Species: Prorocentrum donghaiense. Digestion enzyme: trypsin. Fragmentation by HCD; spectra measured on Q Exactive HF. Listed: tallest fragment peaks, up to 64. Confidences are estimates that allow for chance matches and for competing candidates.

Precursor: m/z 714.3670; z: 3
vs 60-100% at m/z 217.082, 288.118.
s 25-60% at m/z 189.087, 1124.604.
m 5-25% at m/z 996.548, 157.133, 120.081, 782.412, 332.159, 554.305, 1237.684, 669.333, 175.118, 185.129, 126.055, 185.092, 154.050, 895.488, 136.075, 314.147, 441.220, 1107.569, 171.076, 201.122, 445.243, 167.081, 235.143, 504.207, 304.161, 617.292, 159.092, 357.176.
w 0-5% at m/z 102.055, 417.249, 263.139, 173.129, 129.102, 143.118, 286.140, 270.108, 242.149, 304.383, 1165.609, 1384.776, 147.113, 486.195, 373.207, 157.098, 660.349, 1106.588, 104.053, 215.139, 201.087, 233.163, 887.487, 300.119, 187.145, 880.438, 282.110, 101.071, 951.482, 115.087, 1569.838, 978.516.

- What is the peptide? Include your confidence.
  SEALGDPSFIQTLLDLHER
Conf.: 99%

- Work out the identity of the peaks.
  101.07: immonium Q
102.06: immonium E
120.08: immonium F
157.10: int. PS-CO
157.13: int. AL-CO
167.08: int. PS-H2O
175.12: y1+
185.09: int. PS
185.13: int. AL
187.15: int. TL-CO
189.09: a2+
201.09: int. EA
215.14: int. TL
217.08: b2+
242.15: int. IQ
270.11: b3-H2O+
282.11: int. DPS-H2O
286.14: int. LGD
288.12: b3+
300.12: int. DPS
304.16: y2+
314.15: int. PSF-H2O
332.16: int. PSF
357.18: int. ALGD
441.22: y3+
445.24: int. PSFI
554.31: y4+
669.33: y5+
782.41: y6+
895.49: y7+
996.55: y8+
1106.59: y9-H2O+
1107.57: y9-NH3+
1124.60: y9+
1237.68: y10+
1384.78: y11+